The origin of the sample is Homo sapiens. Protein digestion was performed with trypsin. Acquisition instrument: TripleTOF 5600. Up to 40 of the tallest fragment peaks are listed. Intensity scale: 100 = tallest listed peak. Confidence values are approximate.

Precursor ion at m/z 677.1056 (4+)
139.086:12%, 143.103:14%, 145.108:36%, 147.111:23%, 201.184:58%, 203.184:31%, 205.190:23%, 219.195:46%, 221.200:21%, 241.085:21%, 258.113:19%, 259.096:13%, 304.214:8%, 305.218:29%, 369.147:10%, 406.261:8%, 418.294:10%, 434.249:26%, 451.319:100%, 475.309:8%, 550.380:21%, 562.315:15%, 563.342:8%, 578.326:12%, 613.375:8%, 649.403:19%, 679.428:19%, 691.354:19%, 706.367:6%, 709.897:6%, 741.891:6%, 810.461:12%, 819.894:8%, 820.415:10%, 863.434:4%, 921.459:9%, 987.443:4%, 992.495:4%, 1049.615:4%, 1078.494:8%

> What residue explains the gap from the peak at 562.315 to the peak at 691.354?
The residue mass of glutamate (E) is 129.043, which matches the gap of 129.039.

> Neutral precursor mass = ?
Neutral mass: 2704.393 Da; formula: (m/z − 1.00728) × 4.

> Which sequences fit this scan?
[+304.2054]-EQEEEEQK[+304.2054]QEMEVK[+304.2054], 0.99

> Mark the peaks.
406.261 → a1
434.249 → b1
451.319 → y1
550.380 → y2
562.315 → b2
679.428 → y3
691.354 → b3
810.461 → y4
820.415 → b4
1078.494 → b6

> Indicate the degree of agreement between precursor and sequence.
Theory gives m/z 677.1071; the error is then -2.2 ppm.